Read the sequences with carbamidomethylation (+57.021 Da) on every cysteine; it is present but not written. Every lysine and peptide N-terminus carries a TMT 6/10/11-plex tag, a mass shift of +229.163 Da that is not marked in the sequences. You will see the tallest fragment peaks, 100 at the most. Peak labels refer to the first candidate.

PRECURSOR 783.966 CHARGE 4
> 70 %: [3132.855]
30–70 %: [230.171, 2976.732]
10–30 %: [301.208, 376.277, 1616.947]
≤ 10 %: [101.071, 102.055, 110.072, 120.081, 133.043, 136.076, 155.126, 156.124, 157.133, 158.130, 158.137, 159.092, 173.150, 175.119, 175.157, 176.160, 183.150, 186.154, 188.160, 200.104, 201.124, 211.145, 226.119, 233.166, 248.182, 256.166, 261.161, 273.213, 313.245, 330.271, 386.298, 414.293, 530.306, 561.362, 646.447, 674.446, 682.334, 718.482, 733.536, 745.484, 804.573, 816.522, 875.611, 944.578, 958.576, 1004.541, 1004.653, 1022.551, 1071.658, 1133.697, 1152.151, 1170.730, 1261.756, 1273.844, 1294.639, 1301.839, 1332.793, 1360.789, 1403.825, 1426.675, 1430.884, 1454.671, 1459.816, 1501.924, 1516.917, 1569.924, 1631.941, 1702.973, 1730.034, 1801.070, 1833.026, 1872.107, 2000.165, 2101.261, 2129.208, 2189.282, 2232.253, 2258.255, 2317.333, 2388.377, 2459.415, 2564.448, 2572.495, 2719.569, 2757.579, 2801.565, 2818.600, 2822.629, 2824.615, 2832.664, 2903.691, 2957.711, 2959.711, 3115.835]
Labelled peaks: 376.277 y1 +K; 733.536 y2 +K; 804.573 y3 +A; 875.611 y4 +A; 1004.653 y5 +E; 1133.697 y6 +E; 1261.756 y7 +Q; 1332.793 y8 +A; 1403.825 y9 +A; 1516.917 y10 +L; 1631.941 y11 +D; 1702.973 y12 +A; 2189.282 y14 +KE; 2317.333 y15 +Q; 2388.377 y16 +A; 2459.415 y17 +A; 2572.495 y18 +L; 2719.569 y19 +F; 2832.664 y20 +I; 301.208 b1 +A; 414.293 b2 +I; 561.362 b3 +F; 674.446 b4 +L; 745.484 b5 +A; 816.522 b6 +A; 944.578 b7 +Q; 1301.839 b8 +K; 1430.884 b9 +E; 1501.924 b10 +A; 1616.947 b11 +D; 1730.034 b12 +L; 1801.070 b13 +A; 1872.107 b14 +A; 2000.165 b15 +Q; 2129.208 b16 +E; 2258.255 b17 +E; 2757.579 b20 +AAK; 273.213 a1; 386.298 a2; 646.447 a4; 1273.844 a8; 3132.855 prec; 256.166 internal LAA; 101.071 immonium Q; 102.055 immonium E; 120.081 immonium F; 230.171 tag ion
First choice: AIFLAAQKEADLAAQEEAAKK (confidence 99%)
PTMs: only the fixed ones
Elemental formula: C130[13C]16H242N30[15N]4O40
Monoisotopic mass: 3131.8366 Da
Backbone bonds with an ion: 20 of 20
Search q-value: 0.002
Protein match: Large ribosomal subunit protein uL11m (MRPL11, Q9Y3B7)
Protein positions: 172-192
Observed mass: 3131.835 Da
Stretches of unproven order: none

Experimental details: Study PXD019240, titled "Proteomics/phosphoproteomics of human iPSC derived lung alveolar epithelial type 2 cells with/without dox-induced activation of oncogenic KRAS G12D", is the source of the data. Organism of origin: Homo sapiens. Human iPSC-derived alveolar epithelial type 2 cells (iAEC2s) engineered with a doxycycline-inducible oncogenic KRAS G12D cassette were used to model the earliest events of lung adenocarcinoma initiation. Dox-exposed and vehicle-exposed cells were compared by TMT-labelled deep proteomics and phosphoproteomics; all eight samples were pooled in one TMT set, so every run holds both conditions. Experimental condition: strain: iPSC line with NKX2-1 GFP and SFTPC tdTomato reporters; material: iPSC-derived alveolar epithelial type 2 cells; genotype: doxycycline-inducible KRAS G12D in AAVS1; extract: whole proteome; tmt mix: doxycycline vs vehicle. Cleaved with trypsin. Tandem mass spectra were obtained on Q Exactive HF-X. Fragment peaks have been charge-reduced to 1+ wherever their charge could be determined.